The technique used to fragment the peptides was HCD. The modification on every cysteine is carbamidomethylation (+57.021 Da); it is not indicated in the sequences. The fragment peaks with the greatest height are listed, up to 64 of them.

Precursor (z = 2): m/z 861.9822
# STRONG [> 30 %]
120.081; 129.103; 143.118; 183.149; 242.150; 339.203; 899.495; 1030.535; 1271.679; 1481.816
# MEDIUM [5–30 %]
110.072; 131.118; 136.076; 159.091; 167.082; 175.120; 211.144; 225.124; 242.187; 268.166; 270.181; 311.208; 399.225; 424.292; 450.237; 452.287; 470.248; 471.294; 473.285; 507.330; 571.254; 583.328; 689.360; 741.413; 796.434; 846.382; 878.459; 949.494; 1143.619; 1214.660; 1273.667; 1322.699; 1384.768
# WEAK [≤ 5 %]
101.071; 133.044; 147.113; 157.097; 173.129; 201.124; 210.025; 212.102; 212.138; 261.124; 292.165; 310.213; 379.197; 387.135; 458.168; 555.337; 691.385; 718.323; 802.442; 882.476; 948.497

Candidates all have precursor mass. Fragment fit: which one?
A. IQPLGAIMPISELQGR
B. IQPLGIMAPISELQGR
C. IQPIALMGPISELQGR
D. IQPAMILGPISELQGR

Best fit: A
Matching b and y ions: 15 for A, 13 for B, 12 for C and 10 for D.

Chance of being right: 0.99
Fragment matches: imm Q (101.071); int IS-CO (173.129); y1 (175.120); int PL-CO (183.149); int IS (201.124); int PL (211.144); b2-NH3 (225.124); b2 (242.150); int PLG (268.166); a3 (311.208); b3 (339.203); a4 (424.292); b4 (452.287); y4 (473.285); int PLGAIM (583.328); y6 (689.360); y14++ (741.413); y15-H2O++ (796.434); y7 (802.442); y8-NH3 (882.476); y8 (899.495); y9 (1030.535); y10 (1143.619); y11 (1214.660); y12 (1271.679); y13 (1384.768); y14 (1481.816)